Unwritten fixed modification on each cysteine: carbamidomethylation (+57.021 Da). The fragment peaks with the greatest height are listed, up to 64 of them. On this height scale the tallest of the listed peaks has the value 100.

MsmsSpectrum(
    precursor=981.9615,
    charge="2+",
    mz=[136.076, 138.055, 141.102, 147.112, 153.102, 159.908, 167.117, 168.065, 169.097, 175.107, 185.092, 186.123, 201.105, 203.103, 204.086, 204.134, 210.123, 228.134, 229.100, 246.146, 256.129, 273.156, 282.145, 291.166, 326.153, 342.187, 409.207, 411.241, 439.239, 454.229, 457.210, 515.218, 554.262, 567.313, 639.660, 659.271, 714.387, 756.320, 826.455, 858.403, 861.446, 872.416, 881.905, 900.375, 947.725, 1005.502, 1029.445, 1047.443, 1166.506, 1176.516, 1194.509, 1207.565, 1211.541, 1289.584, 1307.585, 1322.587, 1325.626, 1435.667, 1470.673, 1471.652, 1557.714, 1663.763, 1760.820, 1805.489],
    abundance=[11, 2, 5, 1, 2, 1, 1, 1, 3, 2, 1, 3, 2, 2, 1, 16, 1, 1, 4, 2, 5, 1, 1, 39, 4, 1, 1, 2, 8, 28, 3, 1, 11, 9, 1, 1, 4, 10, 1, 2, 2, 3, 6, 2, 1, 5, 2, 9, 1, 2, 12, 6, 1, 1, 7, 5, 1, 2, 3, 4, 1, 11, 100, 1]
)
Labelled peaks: none made
ID: unassigned
Neutral mass: 1961.908 Da

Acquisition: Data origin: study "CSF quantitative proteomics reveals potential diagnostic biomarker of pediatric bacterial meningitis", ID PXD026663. The sample under study is from Homo sapiens. Conditions of this sample: material: cerebrospinal fluid. Protease for the digest: trypsin. For these measurements the instrument was Q Exactive. Where isotope peaks gave a fragment's charge, it was converted to its singly charged m/z.